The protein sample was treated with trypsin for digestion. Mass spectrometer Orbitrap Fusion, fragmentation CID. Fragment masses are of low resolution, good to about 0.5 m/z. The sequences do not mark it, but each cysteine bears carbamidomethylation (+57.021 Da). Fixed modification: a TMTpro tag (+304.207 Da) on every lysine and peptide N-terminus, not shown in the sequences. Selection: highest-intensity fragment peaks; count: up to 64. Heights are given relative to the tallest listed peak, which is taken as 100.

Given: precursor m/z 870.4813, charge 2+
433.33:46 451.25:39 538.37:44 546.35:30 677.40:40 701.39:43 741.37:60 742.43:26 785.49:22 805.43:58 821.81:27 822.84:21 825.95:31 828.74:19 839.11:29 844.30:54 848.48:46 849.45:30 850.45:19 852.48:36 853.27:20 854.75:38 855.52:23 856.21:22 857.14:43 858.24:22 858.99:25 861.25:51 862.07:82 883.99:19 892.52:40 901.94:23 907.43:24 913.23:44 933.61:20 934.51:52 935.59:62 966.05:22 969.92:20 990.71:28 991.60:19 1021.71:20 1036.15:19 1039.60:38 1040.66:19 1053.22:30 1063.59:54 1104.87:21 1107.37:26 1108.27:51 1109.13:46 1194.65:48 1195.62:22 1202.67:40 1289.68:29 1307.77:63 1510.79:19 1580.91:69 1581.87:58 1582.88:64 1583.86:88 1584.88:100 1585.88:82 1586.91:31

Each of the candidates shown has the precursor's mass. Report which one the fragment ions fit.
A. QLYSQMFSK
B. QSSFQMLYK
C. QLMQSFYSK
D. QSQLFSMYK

C, peptide QLMQSFYSK. Matched ions (b and y): 8 for A, 5 for B, 16 for C and 5 for D.

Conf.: near certain
Peak assignments: y1 at 451.25, y2 at 538.37, y3 at 701.39, y4 at 848.48, y5 at 935.59, y6 at 1063.59, y7 at 1194.65, y8 at 1307.77, b1 at 433.33, b2 at 546.35, b3 at 677.40, b4 at 805.43, b5 at 892.52, b6 at 1039.60, b7 at 1202.67, b8 at 1289.68, precursor-H2O²⁺ at 861.25, y4 iso1 at 849.45, b6 iso1 at 1040.66, y7 iso1 at 1195.62